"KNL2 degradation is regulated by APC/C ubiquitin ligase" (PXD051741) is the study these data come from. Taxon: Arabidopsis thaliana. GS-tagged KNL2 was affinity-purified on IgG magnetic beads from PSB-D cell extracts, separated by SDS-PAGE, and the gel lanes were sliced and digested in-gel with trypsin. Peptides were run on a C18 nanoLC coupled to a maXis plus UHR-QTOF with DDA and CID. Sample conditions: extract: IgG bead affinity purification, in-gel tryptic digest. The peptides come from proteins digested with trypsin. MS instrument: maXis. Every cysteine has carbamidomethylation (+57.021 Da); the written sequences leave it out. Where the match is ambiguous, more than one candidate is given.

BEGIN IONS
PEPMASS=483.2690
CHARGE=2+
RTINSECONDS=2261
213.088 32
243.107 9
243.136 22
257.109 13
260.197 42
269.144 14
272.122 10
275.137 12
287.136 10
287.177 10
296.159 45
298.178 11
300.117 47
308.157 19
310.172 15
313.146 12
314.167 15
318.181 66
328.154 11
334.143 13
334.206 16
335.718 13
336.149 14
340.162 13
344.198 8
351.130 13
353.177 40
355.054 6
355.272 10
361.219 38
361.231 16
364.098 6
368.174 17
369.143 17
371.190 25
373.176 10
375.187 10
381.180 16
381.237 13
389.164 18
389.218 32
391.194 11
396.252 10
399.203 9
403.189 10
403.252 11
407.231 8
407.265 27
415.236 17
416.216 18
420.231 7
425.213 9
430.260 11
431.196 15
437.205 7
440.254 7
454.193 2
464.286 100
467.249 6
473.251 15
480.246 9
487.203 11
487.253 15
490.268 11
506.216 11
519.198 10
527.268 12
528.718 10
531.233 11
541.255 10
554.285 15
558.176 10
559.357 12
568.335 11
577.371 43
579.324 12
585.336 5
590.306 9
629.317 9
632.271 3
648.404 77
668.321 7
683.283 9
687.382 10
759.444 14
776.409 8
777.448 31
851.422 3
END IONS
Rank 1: STEALGFLK [possible]; else STEAIGFLK [possible]
Observed mass: 964.523 Da
Peak labels (first sequence):
mz,ion
260.20,y2
300.12,b3-18
318.18,LGF internal
371.19,EALG internal
389.16,b4
389.22,ALGF internal
407.27,y3
464.29,y4
541.26,b6-18
577.37,y5
648.40,y6
759.44,y7-18
777.45,y7